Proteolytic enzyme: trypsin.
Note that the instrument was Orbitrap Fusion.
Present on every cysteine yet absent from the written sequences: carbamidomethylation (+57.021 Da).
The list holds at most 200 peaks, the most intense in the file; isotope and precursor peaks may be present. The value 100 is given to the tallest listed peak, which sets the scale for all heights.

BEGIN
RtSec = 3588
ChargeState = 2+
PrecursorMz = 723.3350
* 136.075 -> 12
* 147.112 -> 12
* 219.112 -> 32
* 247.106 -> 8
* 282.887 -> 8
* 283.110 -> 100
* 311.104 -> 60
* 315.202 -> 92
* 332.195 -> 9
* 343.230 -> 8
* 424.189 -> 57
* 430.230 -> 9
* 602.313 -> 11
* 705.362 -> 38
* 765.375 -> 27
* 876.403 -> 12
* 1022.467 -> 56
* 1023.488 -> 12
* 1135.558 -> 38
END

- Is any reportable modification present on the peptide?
  Yes, the peptide carries oxidation on M1.

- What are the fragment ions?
  136.075: immonium Y | 147.112: y1 | 247.106: b2-64 | 283.110: a2 | 311.104: b2 | 315.202: y3 | 424.189: b3 | 430.230: y4 | 602.313: y6 | 765.375: y7 | 876.403: y8-17 | 1022.467: y9 | 1135.558: y10

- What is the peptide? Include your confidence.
  M[+15.9949]YIEQYTADPAK
Confidence in the match: 0.99
Could also be: none